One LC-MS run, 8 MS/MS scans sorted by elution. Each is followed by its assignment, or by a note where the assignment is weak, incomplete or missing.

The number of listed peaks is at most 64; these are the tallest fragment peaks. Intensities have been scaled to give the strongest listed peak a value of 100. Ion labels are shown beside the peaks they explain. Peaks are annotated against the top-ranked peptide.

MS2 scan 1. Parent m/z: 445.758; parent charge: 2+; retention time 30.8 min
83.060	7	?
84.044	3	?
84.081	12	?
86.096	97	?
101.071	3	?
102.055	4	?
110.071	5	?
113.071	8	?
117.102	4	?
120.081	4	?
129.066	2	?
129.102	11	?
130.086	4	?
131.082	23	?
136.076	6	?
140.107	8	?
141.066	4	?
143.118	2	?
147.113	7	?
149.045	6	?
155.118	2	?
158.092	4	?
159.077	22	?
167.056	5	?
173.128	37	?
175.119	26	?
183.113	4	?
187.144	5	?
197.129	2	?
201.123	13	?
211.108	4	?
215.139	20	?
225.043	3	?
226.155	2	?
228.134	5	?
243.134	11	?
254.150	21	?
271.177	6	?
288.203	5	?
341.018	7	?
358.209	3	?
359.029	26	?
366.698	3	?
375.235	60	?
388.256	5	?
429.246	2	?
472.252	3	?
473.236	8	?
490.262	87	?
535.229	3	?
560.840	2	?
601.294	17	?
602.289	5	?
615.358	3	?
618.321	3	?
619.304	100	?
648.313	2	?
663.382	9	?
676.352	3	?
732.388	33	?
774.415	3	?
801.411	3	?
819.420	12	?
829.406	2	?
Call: not identified
Measured neutral mass: 889.501 Da

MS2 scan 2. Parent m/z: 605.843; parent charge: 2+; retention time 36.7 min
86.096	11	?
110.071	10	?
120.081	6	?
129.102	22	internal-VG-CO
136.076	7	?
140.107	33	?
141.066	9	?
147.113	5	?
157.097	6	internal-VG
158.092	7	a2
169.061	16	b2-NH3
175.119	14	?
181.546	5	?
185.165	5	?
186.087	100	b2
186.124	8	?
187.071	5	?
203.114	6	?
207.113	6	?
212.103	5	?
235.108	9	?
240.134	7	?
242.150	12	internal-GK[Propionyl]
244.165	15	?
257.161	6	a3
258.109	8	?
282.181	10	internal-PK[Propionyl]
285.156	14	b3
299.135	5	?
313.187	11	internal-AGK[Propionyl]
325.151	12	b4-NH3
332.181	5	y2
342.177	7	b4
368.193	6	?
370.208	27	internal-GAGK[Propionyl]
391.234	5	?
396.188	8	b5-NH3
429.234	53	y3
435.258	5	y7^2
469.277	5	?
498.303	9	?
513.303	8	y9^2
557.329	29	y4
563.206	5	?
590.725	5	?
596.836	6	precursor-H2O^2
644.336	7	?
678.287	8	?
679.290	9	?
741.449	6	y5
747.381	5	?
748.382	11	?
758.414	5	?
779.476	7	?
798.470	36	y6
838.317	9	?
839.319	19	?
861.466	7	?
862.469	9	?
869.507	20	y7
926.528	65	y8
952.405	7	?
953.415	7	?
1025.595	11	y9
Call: ANVGAGK[Propionyl]KPK[Propionyl]E (prob. 90%)
PTMs: propionylation on K7 and propionylation on K10
Calculated monoisotopic mass: 1209.6717 Da
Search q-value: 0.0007
Measured neutral mass: 1209.671 Da

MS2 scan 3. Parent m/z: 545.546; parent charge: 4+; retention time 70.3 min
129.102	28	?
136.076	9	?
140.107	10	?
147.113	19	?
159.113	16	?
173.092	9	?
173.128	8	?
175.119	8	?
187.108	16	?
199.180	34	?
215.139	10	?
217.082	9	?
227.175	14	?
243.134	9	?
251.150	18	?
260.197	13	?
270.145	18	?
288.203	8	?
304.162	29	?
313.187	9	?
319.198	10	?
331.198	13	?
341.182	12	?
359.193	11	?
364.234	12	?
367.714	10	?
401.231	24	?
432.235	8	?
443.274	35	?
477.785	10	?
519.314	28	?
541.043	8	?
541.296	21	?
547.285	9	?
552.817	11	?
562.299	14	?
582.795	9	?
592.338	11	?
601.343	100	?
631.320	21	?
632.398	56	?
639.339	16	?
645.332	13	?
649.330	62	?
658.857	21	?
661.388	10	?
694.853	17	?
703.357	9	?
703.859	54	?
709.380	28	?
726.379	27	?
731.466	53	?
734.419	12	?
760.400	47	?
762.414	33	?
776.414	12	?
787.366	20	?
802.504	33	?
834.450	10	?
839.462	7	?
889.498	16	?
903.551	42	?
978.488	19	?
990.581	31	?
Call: unidentified
Measured neutral mass: 2178.155 Da

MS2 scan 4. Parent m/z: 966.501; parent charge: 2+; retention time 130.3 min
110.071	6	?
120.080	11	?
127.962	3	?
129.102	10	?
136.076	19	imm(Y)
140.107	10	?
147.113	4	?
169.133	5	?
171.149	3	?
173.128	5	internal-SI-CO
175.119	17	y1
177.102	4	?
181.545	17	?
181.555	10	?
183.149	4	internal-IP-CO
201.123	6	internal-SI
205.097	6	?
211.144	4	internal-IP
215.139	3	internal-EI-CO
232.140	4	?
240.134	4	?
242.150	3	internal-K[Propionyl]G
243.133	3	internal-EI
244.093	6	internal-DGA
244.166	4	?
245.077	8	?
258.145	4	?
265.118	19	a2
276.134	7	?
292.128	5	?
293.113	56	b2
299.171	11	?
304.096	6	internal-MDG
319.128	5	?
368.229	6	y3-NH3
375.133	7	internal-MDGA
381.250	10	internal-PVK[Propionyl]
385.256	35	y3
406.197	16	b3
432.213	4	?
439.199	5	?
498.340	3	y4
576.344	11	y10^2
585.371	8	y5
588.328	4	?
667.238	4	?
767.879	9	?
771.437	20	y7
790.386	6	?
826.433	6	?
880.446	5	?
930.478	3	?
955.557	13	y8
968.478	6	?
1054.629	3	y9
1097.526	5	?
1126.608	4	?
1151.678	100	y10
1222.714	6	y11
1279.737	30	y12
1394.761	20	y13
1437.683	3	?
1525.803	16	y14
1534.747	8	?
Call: YEIMDGAPVK[Propionyl]GESIPIR with an M+1 precursor (prob. 90%)
PTMs: propionylation on K10
Calculated monoisotopic mass: 1929.9870 Da
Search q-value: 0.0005
Measured neutral mass: 1930.987 Da (M+1 peak)

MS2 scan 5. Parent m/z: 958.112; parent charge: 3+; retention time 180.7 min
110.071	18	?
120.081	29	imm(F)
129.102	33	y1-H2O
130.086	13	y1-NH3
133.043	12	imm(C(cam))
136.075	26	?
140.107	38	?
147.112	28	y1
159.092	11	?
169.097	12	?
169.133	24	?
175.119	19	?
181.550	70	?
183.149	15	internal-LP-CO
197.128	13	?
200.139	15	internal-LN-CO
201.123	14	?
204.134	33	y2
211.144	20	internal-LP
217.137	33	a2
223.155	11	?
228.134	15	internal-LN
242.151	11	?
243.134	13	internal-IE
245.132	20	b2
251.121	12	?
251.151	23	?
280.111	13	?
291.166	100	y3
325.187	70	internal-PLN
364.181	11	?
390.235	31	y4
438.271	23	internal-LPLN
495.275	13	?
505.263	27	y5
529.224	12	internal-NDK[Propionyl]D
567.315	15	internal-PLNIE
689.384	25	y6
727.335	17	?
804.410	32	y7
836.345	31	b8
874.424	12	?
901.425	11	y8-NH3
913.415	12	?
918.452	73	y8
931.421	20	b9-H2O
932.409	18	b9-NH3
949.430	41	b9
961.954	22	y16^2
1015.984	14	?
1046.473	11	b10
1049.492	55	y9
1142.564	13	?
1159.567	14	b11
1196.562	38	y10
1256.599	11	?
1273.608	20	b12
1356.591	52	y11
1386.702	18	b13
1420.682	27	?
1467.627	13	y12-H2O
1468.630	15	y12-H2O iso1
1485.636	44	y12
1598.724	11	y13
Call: LMSSNSTDLPLNIEC[Carbamidomethyl]FMNDK[Propionyl]DVSGK with an M+1 precursor (prob. 90%)
PTMs: carbamidomethylation on C15 and propionylation on K20
Calculated monoisotopic mass: 2870.3136 Da
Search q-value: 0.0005
Measured neutral mass: 2871.314 Da (M+1 peak)

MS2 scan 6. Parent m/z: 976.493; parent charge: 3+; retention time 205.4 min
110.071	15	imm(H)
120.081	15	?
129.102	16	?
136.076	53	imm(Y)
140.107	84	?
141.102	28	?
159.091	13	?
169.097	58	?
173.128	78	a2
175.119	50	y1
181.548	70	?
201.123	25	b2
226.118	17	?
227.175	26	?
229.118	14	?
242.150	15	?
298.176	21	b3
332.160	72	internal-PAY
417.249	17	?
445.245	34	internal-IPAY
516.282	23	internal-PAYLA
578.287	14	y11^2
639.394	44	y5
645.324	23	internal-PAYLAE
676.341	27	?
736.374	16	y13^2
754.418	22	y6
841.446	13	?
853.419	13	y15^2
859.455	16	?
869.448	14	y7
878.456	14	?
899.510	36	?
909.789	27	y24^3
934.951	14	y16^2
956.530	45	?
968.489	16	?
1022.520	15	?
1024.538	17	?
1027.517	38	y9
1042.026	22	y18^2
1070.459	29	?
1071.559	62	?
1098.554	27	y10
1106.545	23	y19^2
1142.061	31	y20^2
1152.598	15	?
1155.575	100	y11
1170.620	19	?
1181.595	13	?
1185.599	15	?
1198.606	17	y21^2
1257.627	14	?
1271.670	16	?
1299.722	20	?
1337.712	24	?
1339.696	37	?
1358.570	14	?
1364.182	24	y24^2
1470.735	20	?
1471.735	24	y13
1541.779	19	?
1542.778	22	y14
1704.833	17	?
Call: SIPAYLAETLYYAMK[Carbamidomethyl]GAGTDDHTLIR (prob. 70%)
Measured neutral mass: 2926.457 Da

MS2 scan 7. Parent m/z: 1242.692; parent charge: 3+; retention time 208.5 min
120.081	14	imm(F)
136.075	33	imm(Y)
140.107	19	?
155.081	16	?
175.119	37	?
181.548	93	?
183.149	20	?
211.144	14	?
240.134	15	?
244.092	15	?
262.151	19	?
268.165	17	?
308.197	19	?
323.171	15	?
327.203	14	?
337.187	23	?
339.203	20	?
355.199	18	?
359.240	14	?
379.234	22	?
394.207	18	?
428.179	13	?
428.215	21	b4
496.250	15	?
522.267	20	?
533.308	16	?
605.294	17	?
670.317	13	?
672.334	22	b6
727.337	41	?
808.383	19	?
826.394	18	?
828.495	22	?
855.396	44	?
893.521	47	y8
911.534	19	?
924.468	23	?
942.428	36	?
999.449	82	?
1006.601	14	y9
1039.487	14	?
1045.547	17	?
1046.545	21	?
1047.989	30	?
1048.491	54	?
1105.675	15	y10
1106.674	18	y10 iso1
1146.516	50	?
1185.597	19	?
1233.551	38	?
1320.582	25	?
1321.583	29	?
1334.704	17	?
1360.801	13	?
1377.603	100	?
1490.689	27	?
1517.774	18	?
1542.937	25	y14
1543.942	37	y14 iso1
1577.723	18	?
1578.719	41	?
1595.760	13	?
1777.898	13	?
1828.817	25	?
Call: LAQDPFPLYPGEVLEK[Propionyl]DITPLQVVLPNTALHLK with an M+1 precursor (prob. 40%)
Measured neutral mass: 3725.054 Da (M+1 peak)

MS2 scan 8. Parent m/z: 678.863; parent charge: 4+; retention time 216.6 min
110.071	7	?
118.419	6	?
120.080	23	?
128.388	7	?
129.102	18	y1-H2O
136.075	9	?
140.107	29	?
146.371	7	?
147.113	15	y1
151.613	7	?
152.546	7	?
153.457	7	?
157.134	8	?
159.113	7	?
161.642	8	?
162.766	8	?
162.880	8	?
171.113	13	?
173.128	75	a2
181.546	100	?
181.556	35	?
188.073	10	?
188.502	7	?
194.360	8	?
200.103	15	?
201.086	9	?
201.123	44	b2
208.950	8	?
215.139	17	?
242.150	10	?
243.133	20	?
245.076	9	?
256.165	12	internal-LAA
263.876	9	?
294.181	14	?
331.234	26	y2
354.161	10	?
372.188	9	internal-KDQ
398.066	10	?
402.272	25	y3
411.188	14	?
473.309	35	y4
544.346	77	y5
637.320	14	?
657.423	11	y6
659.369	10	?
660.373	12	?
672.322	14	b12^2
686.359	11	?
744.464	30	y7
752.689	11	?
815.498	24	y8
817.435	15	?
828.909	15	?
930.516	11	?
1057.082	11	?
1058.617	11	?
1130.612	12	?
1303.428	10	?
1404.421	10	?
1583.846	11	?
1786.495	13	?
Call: SLEGDLEDLKDQIAQLEASLAAAK[Propionyl]K (prob. 40%)
Measured neutral mass: 2711.423 Da

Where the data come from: Species in the dataset: Escherichia coli and Homo sapiens. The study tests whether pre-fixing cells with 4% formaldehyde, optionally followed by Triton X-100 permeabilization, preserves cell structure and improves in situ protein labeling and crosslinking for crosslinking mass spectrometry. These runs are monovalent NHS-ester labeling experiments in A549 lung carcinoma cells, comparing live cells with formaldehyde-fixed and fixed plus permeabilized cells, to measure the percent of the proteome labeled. Conditions of this sample: strain: A549; material: cells; treatment: no fixation; dose: 1 mM labeling reagent; time: 30 min labeling; medium: Ham's F-12K with 10% FBS. Proteolysis was carried out with trypsin. Peptides were fragmented with HCD and the spectra were recorded on Orbitrap Eclipse.